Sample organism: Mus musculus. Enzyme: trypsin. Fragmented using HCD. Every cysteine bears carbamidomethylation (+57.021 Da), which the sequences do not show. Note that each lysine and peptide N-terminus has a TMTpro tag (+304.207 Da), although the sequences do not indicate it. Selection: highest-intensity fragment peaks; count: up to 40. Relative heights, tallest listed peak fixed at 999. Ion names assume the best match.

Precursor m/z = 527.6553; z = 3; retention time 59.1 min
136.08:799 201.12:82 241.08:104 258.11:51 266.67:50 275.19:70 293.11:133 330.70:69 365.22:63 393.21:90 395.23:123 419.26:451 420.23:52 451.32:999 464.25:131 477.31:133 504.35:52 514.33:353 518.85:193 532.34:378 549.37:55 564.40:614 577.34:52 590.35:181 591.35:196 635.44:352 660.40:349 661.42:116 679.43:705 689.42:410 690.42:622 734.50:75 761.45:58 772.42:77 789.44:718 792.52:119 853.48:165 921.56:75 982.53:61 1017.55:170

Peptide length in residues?
A total of 8 residues.

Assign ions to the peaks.
451.32 -> y1 +K, 564.40 -> y2 +L, 679.43 -> y3 +D, 792.52 -> y4 +I, 921.56 -> y5 +E, 419.26 -> b1 +N, 532.34 -> b2 +L, 660.40 -> b3 +Q, 789.44 -> b4 +E, 1017.55 -> b6 +ID, 661.42 -> y3-H2O, 514.33 -> b2-H2O, 772.42 -> b4-NH3, 504.35 -> a2, 761.45 -> a4, 258.11 -> QE internal

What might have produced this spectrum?
NLQEIDLK
Reliability: near certain, 98%

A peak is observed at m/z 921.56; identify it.
Identity of m/z 921.56: y5 - the last 5 residues (EIDLK), charge 1+.

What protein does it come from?
Volume-regulated anion channel subunit LRRC8A (Lrrc8a, Q80WG5), residues 615 to 622; number of other genes with the same peptide: 1.

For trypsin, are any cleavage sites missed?
The peptide contains none.

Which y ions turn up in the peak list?
y1, y2, y3, y4 and y5.